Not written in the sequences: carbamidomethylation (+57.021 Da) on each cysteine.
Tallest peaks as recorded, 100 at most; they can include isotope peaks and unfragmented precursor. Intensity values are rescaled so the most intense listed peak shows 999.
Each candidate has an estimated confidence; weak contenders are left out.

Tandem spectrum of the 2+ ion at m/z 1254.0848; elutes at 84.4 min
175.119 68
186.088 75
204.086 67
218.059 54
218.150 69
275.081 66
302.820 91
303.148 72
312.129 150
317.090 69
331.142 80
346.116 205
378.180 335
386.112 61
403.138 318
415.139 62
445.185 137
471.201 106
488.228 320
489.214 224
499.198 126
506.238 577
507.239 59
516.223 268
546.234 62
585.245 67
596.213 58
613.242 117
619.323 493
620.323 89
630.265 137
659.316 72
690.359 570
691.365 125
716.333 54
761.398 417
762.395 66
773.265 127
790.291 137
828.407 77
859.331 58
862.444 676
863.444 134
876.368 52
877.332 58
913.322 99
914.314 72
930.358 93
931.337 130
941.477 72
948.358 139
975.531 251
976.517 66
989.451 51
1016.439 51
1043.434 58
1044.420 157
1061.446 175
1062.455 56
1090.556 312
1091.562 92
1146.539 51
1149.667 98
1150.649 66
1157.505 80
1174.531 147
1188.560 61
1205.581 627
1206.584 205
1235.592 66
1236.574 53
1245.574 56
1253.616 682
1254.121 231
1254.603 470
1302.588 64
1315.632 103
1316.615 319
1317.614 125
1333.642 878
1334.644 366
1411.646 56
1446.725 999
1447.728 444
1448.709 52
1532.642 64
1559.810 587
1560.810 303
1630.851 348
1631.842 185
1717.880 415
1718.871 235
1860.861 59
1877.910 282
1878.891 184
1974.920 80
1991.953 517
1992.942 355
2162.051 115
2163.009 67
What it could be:
* NACGINCSALLQDDITAAIQCAK, secure, 99%
Modified residues: only the fixed ones
Molecular formula: C101H171N31O37S3
Calculated mass: 2506.1614 Da
Error: -2.5 ppm
Matched intensity: 81%
Backbone bonds with an ion: 20 of 22
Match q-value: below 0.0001
Precursor neutral mass: 2506.155 Da
Residues whose order the peaks leave open: N1-A2, A22-K23
Peak annotations: 218.150 is y2 | 378.180 is y3 | 506.238 is y4 | 619.323 is y5 | 690.359 is y6 | 761.398 is y7 | 862.444 is y8 | 975.531 is y9 | 1090.556 is y10 | 1205.581 is y11 | 1333.642 is y12 | 1446.725 is y13 | 1559.810 is y14 | 1630.851 is y15 | 1717.880 is y16 | 1877.910 is y17 | 1991.953 is y18 | 2162.051 is y20 | 186.088 is b2 | 346.116 is b3 | 403.138 is b4 | 516.223 is b5 | 630.265 is b6 | 790.291 is b7 | 877.332 is b8 | 948.358 is b9 | 1061.446 is b10 | 1174.531 is b11 | 1302.588 is b12 | 1532.642 is b14 | 488.228 is y4-18 | 489.214 is y4-17 | 1188.560 is y11-17 | 1315.632 is y12-18 | 1316.615 is y12-17 | 1974.920 is y18-17 | 386.112 is b4-17 | 499.198 is b5-17 | 613.242 is b6-17 | 773.265 is b7-17 | 930.358 is b9-18 | 931.337 is b9-17 | 1043.434 is b10-18 | 1044.420 is b10-17 | 1157.505 is b11-17 | 1146.539 is a11 | 1245.574 is prec-17^2+ | 218.059 is int(CG) | 275.081 is int(NC) | 331.142 is int(CGI) | 445.185 is int(CGIN) | 507.239 is y4 13C | 620.323 is y5 13C | 691.365 is y6 13C | 762.395 is y7 13C | 863.444 is y8 13C | 1062.455 is b10 13C | 1091.562 is y10 13C | 1206.584 is y11 13C | 1317.614 is y12-17 13C | 1334.644 is y12 13C | 1447.728 is y13 13C | 1560.810 is y14 13C | 1631.842 is y15 13C | 1718.871 is y16 13C | 1992.942 is y18 13C

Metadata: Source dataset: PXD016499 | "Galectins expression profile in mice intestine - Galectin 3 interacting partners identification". Derived from Mus musculus. The protease here was trypsin. Fragmentation was done with HCD.